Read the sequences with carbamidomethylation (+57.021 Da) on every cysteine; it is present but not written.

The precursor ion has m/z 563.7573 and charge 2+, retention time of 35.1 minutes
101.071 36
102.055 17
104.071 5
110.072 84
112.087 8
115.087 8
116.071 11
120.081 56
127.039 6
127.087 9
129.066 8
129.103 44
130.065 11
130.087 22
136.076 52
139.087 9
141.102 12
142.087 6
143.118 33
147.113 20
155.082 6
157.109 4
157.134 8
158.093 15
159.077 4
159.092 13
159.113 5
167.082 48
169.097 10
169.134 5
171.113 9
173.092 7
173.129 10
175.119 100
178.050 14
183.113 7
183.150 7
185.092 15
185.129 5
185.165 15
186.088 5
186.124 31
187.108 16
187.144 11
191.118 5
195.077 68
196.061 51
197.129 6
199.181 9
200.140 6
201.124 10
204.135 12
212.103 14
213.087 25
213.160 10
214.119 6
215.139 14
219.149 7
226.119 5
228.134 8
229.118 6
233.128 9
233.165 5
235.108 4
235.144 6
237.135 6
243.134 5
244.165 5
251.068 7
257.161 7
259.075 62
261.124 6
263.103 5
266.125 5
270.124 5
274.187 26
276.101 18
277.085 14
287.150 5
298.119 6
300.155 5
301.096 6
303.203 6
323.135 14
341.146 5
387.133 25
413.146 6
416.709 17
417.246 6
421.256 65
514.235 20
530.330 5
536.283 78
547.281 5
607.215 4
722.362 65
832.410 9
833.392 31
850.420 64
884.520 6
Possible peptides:
1. EM(+15.99)QWDFVR (99%)
PTMs: oxidation on M2
Formula: C50H71N13O15S
Explained intensity: 43%
Neutral mass: 1125.500 Da
Stretches of unproven order: E1-M2
Marked peaks:
- 101.07: immonium Q
- 102.06: a1
- 112.09: immonium R-NH3
- 120.08: immonium F
- 157.11: y1-H2O
- 158.09: y1-NH3
- 159.09: immonium W
- 175.12: y1
- 213.09: b2-CH4SO
- 257.16: y2-NH3
- 259.08: b2-H2O
- 274.19: y2
- 277.09: b2
- 341.15: b3-CH4SO
- 387.13: b3-H2O
- 416.71: y6-H2O 2+
- 421.26: y3
- 536.28: y4
- 722.36: y5
- 832.41: y6-H2O
- 833.39: y6-NH3
- 850.42: y6

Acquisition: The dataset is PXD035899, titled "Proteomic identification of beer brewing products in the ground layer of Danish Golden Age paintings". Sample conditions: material: painting ground layer (canvas). Proteolysis: trypsin. Instrument = Q Exactive HF; fragmentation = HCD.